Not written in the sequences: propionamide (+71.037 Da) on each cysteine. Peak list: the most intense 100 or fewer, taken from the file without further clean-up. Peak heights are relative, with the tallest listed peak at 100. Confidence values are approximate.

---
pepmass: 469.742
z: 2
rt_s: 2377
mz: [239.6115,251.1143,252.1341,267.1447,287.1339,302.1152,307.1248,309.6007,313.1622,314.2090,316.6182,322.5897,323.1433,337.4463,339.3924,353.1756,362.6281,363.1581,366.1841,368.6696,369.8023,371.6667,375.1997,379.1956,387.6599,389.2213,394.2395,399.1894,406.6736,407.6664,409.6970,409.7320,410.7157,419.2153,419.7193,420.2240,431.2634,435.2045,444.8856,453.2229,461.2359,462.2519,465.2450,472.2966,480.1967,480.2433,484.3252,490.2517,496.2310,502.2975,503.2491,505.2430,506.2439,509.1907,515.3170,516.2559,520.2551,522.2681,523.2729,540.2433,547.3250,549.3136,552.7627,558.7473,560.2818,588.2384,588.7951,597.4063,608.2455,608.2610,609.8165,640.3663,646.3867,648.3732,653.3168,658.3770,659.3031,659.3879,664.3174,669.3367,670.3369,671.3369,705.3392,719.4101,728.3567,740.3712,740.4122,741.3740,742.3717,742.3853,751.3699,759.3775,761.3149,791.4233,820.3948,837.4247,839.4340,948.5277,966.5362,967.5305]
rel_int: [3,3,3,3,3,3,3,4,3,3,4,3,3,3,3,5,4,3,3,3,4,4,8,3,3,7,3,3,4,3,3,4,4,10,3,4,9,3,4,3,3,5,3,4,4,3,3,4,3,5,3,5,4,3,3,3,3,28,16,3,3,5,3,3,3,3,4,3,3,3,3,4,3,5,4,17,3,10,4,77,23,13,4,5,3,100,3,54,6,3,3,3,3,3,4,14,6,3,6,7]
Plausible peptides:
#1 TPAFFAER: 99%
Formula: C44H63N11O12; Share of listed intensity explained: 54%; Bonds covered: 5 of 7; Protein's organism: Homo sapiens; Neutral mass: 937.469 Da; Cleavage: one end was not made by the enzyme
Assignments: 375.1997: y3; 522.2681: y4; 669.3367: y5; 740.3712: y6; 837.4247: y7; 419.2153: y7²⁺; 287.1339: y2-NH3; 505.2430: y4-NH3; 820.3948: y7-NH3; 252.1341: b3-H2O; 366.1841: internal AFF; 419.7193: y7²⁺ isotope; 523.2729: y4 isotope; 670.3369: y5 isotope; 671.3369: y5 2nd isotope; 741.3740: y6 isotope; 742.3717: y6 2nd isotope

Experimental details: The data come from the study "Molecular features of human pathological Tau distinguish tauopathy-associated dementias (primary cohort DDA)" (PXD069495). Sample origin: Homo sapiens. Sample details: material: cerebral cortex; clinical group: Alzheimer disease; extract: sarkosyl-insoluble fraction. The enzyme used for digestion was trypsin. MS instrument: timsTOF Pro.